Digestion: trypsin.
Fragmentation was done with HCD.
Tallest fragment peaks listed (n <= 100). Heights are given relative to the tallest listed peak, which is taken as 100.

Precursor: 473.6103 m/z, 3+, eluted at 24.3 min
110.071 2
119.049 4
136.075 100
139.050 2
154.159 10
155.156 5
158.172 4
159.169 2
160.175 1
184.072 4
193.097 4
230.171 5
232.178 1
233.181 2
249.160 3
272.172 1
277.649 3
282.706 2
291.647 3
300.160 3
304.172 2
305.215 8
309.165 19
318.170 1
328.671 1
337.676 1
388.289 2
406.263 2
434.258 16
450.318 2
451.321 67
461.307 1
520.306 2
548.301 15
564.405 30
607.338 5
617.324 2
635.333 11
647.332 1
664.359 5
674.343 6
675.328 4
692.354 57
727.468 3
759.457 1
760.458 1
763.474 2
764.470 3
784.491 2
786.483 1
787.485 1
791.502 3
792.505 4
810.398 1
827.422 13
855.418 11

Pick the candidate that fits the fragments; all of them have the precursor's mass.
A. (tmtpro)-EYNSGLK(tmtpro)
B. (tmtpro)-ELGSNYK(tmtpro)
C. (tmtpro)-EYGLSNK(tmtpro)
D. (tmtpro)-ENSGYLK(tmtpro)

Final answer: D, (tmtpro)-ENSGYLK(tmtpro).

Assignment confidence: secure
Peak labels: imm(Y) 136.075, y2^2 282.706, whole tag 305.215, a1 406.263, b1 434.258, y1 451.321, a2 520.306, b2 548.301, y2 564.405, a3 607.338, b3-18 617.324, b3 635.333, a4 664.359, b4-18 674.343, b4-17 675.328, b4 692.354, y3 727.468, y4 784.491, a5 827.422, b5 855.418